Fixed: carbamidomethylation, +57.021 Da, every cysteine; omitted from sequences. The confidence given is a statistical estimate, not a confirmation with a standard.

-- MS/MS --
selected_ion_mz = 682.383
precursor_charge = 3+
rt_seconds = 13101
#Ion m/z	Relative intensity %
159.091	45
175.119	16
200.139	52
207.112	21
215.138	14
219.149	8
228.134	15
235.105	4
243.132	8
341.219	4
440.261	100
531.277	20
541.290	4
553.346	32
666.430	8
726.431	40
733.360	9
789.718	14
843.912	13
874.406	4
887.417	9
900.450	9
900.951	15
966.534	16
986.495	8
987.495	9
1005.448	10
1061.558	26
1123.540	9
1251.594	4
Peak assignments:
  159.09 W immonium
  175.12 y1
  215.14 b2
  440.26 y4
  553.35 y5
  666.43 y6
Sequence: ITPHWALFLGDQLIPPAR
Estimated confidence: 90%
Mods: none | Share of listed intensity explained: 39% | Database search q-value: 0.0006 | Residues whose order the peaks leave open: I1-T2, P3-Q12, P15-A17

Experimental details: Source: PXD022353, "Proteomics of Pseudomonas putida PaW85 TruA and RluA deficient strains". The sample originates from Pseudomonas putida KT2440. Cleaved with trypsin. The data come from LTQ Orbitrap XL.